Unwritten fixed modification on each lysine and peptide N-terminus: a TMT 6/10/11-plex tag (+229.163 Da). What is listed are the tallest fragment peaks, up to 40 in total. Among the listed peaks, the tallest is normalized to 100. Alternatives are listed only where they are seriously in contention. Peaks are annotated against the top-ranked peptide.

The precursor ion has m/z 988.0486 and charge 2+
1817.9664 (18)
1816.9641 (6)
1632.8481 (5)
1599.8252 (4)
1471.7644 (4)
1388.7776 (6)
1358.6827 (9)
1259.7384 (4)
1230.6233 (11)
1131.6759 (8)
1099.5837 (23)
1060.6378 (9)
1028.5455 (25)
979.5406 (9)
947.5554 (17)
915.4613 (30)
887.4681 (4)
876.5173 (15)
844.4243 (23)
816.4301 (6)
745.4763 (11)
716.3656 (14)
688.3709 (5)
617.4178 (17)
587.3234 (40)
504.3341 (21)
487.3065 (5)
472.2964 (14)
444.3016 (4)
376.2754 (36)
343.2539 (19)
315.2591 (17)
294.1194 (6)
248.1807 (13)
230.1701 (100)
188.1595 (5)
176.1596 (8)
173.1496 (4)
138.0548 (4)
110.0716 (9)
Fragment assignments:
- intact tag, 230.1701
- a1, 315.2591
- b1, 343.2539
- y1, 376.2754
- a2, 444.3016
- b2, 472.2964
- y2-17, 487.3065
- y2, 504.3341
- b3, 587.3234
- y3, 617.4178
- a4, 688.3709
- b4, 716.3656
- y4, 745.4763
- a5, 816.4301
- b5, 844.4243
- y5, 876.5173
- a6, 887.4681
- b6, 915.4613
- y6, 947.5554
- parent-17^2, 979.5406
- b7, 1028.5455
- y7, 1060.6378
- b8, 1099.5837
- y8, 1131.6759
- b9, 1230.6233
- y9, 1259.7384
- b10, 1358.6827
- y10, 1388.7776
- b11, 1471.7644
- b12, 1599.8252
- y12, 1632.8481
Sequence: IEDEQALAMQLQK, probability 0.99
Modified residues: only the fixed ones
Calculated mass: 1974.0862 Da
Precursor mass error: -1.8 ppm
Cleavages seen: 12 of 12
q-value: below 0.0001
Taxon: Equus caballus
Order not shown by the fragments: none

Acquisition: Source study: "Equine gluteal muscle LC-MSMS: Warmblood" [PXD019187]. Taxonomy: Equus caballus. The digest was prepared with trypsin. Spectra were acquired on Q Exactive HF.